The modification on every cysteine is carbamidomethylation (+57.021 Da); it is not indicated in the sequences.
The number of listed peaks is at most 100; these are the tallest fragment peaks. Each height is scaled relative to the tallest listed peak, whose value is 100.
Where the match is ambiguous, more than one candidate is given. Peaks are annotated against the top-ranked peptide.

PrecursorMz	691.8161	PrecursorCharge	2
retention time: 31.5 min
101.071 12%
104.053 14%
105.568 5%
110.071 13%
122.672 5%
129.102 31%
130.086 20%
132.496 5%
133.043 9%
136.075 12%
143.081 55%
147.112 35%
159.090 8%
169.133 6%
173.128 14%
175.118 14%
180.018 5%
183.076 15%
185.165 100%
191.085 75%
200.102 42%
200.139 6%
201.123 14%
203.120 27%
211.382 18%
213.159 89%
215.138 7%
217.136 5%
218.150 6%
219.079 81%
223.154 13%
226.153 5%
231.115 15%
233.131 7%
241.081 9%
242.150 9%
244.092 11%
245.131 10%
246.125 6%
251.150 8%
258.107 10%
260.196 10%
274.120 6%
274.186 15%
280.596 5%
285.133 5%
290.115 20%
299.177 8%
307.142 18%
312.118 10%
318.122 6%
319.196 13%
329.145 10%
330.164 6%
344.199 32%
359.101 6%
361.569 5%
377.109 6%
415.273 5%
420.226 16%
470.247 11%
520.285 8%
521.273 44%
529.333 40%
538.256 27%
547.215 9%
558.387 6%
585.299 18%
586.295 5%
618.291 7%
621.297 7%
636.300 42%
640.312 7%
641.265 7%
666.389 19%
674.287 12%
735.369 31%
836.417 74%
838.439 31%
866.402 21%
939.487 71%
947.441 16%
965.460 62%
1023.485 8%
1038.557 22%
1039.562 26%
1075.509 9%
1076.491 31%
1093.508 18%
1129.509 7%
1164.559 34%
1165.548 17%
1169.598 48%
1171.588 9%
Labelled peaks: none
Best hit: unknown
Neutral mass: 1381.618 Da

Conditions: The sample is from Actinia fragacea. Recorded for this sample: material: nematocysts; extract: SDT buffer protein extract, trypsin digest. The digest was prepared with trypsin. Spectrometer: Q Exactive HF.